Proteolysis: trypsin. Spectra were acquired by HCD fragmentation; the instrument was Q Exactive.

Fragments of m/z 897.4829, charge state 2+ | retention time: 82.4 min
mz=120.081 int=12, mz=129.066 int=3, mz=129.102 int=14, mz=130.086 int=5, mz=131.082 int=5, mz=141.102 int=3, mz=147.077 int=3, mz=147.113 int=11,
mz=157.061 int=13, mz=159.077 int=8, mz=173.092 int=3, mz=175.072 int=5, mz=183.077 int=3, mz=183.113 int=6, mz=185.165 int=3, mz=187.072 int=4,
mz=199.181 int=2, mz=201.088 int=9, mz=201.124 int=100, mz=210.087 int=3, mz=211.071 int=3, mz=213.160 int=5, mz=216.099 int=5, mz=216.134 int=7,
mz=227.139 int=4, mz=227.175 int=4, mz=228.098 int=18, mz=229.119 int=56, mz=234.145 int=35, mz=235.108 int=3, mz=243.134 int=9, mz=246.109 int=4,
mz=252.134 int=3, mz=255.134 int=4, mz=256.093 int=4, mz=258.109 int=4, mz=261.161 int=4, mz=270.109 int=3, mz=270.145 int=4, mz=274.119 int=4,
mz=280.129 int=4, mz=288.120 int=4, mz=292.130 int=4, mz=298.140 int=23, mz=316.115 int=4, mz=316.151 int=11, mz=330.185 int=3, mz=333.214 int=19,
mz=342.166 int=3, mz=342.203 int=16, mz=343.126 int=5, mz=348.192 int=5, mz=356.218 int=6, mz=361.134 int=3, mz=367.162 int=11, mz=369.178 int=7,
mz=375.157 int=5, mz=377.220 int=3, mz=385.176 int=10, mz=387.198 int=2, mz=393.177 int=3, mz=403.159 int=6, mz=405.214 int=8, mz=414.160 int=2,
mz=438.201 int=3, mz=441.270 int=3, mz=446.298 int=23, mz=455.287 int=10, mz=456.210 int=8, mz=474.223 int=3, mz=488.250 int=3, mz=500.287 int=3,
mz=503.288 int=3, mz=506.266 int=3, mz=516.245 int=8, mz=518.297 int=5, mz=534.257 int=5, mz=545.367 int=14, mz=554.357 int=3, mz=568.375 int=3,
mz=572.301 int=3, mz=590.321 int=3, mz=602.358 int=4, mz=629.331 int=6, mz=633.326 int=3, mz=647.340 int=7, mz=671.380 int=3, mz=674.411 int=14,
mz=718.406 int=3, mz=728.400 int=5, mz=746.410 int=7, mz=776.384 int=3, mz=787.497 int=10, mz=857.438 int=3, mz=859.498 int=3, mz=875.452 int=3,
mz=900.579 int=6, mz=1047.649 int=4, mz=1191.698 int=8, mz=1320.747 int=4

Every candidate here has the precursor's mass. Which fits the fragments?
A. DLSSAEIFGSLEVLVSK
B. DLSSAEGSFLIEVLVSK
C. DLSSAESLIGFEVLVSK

Answer: B, DLSSAEGSFLIEVLVSK.

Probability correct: 99%
Ion assignments:
y1: 147.113
y2: 234.145
y3: 333.214
y4: 446.298
y5: 545.367
y6: 674.411
y7: 787.497
y8: 900.579
y9: 1047.649
y11: 1191.698
y12: 1320.747
b2: 229.119
b3: 316.151
b5: 474.223
y1-H2O: 129.102
y1-NH3: 130.086
y2-H2O: 216.134
b3-H2O: 298.140
b4-H2O: 385.176
b5-H2O: 456.210
a2: 201.124
internal-SA-CO: 131.082
internal-SS-CO: 147.077
internal-SS-H2O: 157.061
internal-SA: 159.077
internal-AE-CO: 173.092
internal-SS: 175.072
internal-AE-H2O: 183.077
internal-VL-CO: 185.165
internal-EG: 187.072
internal-LI-CO: 199.181
internal-AE: 201.088
internal-VL: 213.160
internal-LI: 227.175
internal-SSA-H2O: 228.098
internal-SF: 235.108
internal-IE: 243.134
internal-SSA: 246.109
internal-AEG: 258.109
internal-FL: 261.161
internal-SAE-H2O: 270.109
internal-GSF-H2O: 274.119
internal-SAE: 288.120
internal-GSF: 292.130
internal-SFL-H2O: 330.185
internal-IEV: 342.203
internal-SFL: 348.192
internal-LIE: 356.218
internal-GSFL: 405.214
internal-EVLV: 441.270
internal-LIEV: 455.287
internal-FLIE: 503.288
immonium F: 120.081